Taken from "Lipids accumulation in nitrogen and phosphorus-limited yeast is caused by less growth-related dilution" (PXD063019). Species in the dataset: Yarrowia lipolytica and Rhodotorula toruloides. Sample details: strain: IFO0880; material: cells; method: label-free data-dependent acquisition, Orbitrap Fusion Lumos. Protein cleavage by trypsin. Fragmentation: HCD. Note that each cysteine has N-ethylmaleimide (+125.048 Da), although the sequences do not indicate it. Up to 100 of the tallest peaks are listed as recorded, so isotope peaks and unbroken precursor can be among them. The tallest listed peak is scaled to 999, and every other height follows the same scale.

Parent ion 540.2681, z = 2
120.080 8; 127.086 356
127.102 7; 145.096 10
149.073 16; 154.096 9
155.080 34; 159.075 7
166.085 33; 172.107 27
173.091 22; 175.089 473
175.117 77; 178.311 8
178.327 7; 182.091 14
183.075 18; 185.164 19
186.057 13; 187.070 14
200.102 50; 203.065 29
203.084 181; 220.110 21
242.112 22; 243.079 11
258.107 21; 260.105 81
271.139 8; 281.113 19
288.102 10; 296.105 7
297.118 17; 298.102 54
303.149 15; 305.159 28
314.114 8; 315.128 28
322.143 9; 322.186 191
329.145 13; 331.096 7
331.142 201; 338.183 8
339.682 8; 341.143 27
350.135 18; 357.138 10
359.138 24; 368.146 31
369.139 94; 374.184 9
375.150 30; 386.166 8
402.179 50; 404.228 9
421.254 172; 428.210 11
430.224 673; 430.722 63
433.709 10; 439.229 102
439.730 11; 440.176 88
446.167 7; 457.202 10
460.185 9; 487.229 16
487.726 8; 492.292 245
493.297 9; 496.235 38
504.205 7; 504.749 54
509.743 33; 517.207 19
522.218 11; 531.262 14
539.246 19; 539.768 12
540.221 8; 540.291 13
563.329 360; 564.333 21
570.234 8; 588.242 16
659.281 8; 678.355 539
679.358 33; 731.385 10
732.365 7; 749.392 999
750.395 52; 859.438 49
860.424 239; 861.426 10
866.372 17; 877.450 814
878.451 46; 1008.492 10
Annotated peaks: 175.117 -> y1+ +R; 322.186 -> y2+ +F; 421.254 -> y3+ +V; 492.292 -> y4+ +A; 563.329 -> y5+ +A; 678.355 -> y6+ +D; 339.682 -> y6++; 749.392 -> y7+ +A; 877.450 -> y8+ +Q; 439.229 -> y8++; 1008.492 -> y9+ +M; 504.749 -> y9++; 203.084 -> b2+ +AM; 331.142 -> b3+ +Q; 402.179 -> b4+ +A; 517.207 -> b5+ +D; 588.242 -> b6+ +A; 659.281 -> b7+ +A; 305.159 -> y2-NH3+; 404.228 -> y3-NH3+; 731.385 -> y7-H2O+; 732.365 -> y7-NH3+; 859.438 -> y8-H2O+; 860.424 -> y8-NH3+; 430.224 -> y8-H2O++; 496.235 -> y9-NH3++; 314.114 -> b3-NH3+; 570.234 -> b6-H2O+; 175.089 -> a2+; 303.149 -> a3+; 374.184 -> a4+; 531.262 -> precursor-H2O++; 159.075 -> int. AD-CO; 172.107 -> int. QA-CO; 187.070 -> int. AD; 200.102 -> int. QA; 258.107 -> int. ADA; 260.105 -> int. MQ; 315.128 -> int. QAD; 329.145 -> int. ADAA; 386.166 -> int. QADA; 446.167 -> int. MQAD; 120.080 -> immonium F; 430.722 -> y8-H2O++ 13C; 439.730 -> y8++ 13C; 493.297 -> y4+ 13C; 564.333 -> y5+ 13C; 679.358 -> y6+ 13C; 750.395 -> y7+ 13C; 861.426 -> y8-NH3+ 13C; 878.451 -> y8+ 13C
Proposed peptides:
- AMQADAAVFR, probability 99%
Intensity explained: 83%
Backbone bonds with an ion: 9 of 9
Precursor neutral mass: 1078.522 Da